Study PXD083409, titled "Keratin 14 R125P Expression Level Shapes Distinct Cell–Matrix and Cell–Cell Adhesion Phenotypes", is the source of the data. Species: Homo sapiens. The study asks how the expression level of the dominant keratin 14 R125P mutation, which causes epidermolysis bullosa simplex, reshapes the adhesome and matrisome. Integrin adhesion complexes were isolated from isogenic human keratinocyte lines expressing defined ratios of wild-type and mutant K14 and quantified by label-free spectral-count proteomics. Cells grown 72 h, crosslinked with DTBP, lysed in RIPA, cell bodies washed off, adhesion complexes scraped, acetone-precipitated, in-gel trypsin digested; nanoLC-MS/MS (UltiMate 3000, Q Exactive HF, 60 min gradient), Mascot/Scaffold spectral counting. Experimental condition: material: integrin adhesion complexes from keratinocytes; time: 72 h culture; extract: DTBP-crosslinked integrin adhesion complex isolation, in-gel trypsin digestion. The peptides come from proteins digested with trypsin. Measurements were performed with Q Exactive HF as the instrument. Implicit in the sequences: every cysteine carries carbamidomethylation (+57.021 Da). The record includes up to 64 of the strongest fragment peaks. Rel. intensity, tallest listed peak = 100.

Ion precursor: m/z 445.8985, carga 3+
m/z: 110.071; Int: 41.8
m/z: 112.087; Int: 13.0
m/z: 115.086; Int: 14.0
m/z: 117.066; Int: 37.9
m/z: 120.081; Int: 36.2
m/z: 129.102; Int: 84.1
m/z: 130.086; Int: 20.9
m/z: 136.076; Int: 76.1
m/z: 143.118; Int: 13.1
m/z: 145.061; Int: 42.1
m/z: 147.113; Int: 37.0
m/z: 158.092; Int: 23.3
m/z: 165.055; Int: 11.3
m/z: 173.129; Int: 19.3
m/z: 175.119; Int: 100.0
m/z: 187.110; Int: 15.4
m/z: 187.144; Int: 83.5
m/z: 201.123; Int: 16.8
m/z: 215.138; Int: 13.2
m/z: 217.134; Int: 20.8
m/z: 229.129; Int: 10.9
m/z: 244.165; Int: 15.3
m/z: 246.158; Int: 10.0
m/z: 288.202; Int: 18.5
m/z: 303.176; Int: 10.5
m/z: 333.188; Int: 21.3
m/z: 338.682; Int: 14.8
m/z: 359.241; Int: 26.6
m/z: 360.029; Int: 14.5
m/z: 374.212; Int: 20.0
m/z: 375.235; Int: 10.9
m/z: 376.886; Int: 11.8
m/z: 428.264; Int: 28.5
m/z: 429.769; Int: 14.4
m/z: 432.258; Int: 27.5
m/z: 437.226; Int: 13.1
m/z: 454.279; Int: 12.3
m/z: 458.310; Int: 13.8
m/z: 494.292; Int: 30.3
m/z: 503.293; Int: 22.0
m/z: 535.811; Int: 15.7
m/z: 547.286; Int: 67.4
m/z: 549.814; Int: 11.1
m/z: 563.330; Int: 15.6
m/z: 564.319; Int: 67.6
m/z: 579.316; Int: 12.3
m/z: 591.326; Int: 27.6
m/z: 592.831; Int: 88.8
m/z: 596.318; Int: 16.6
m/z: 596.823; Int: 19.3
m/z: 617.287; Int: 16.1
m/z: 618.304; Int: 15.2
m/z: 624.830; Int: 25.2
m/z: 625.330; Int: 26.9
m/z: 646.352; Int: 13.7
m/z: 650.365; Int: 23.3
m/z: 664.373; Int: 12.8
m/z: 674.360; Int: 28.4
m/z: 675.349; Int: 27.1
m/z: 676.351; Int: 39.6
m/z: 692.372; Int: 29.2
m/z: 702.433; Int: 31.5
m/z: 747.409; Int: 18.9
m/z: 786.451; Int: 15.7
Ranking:
* SGGM[Oxidation]ERPFVLAR	0.99
Mods: oxidation on M4 | Molecular formula: C57H94N18O17S | Calculated mass: 1334.6765 Da | Precursor error: -2.1 ppm | Explained intensity: 37% | Backbone bonds with an ion: 9 of 11 | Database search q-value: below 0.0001 | Species: Homo sapiens | Measured neutral mass: 1334.674 Da
Fragment ions:
- 175.119: y(1)
- 592.831: y(11)-CH4SO++
- 564.319: y(10)-CH4SO++
- 145.061: b(2)
- 117.066: a(2)
- 120.081: imm. F
- 702.433: y(6)
- 494.292: y(8)++
- 625.330: y(11)++ 13C
- 359.241: y(3)
- 624.830: y(11)++
- 158.092: y(1)-NH3
- 596.823: y(10)++ 13C
- 596.318: y(10)++
- 429.769: y(7)++
- 458.310: y(4)
- 112.087: imm. R-NH3
- 229.129: y(2)-NH3
- 246.158: y(2)